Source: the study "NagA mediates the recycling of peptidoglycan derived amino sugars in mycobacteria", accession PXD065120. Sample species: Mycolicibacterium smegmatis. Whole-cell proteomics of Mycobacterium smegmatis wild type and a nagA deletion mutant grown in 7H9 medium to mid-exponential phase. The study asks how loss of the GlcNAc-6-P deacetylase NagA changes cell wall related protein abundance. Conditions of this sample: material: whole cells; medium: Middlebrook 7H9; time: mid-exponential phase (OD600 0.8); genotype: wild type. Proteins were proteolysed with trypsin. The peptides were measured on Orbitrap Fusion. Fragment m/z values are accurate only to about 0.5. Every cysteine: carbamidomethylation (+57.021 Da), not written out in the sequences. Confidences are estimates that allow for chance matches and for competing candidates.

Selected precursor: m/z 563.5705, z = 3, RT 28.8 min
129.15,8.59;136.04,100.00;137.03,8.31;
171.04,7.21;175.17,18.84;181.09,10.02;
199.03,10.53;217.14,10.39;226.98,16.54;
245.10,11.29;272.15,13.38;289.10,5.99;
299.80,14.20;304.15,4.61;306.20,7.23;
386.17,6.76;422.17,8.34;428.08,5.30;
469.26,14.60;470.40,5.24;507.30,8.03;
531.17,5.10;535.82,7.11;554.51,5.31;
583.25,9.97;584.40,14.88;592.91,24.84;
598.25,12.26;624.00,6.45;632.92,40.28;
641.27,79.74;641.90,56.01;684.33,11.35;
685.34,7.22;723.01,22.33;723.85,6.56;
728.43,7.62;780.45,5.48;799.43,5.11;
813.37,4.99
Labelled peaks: 175.17 [y1 +R], 306.20 [y2 +M], 469.26 [y3 +Y], 583.25 [y4 +N], 684.33 [y5 +T], 799.43 [y6 +D], 535.82 [y8²⁺ +RD], 592.91 [y9²⁺ +N], 641.27 [y10²⁺ +P], 723.01 [y11²⁺ +Y], 780.45 [y12²⁺ +D], 245.10 [b2 +ED], 289.10 [y2-NH3], 217.14 [a2], 136.04 [imm Y], 470.40 [y3 isotope]
Rank 1: EDYPNRDDTNYMR [confident, 99%]
Calculated mass: 1687.6896 Da
Precursor mass error: +0.0 ppm
Share of listed intensity explained: 54%
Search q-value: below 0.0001
Taxon: Mycolicibacterium smegmatis
Precursor neutral mass: 1687.690 Da
Order taken from the database: R6-D7